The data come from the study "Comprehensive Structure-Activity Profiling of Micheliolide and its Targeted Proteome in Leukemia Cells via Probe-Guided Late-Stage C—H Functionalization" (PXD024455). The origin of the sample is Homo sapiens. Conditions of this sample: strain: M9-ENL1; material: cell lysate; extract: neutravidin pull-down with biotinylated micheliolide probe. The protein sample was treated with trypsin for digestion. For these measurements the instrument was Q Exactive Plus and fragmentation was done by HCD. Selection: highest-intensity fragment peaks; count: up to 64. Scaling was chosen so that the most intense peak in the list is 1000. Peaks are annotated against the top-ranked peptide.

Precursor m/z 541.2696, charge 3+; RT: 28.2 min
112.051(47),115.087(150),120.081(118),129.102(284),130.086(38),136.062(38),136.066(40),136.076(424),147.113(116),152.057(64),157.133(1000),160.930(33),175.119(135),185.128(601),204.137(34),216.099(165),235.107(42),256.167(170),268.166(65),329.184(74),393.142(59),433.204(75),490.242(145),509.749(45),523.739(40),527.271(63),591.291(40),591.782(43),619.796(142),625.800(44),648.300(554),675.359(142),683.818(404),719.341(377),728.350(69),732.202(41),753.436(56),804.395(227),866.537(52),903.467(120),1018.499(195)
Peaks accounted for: 175.119 [y_1+]; 490.242 [y_4+]; 675.359 [y_5+]; 804.395 [y_6+]; 903.467 [y_7+]; 1018.499 [y_8+]; 509.749 [y_8++]; 591.291 [y_9++]; 619.796 [y_10++]; 648.300 [y_11++]; 683.818 [y_12++]; 185.128 [b_2+]; 256.167 [b_3+]; 719.341 [b_8+]; 157.133 [a_2+]; 393.142 [internal GGYD]; 136.076 [imm Y]
Sequence: ALAAGGYDVEK[Carbamidomethyl]NNSR (0.90)
Modifications: carbamidomethylation on K11
Error: +0.8 ppm
Backbone bonds with an ion: 11 of 14
Protein's organism: Homo sapiens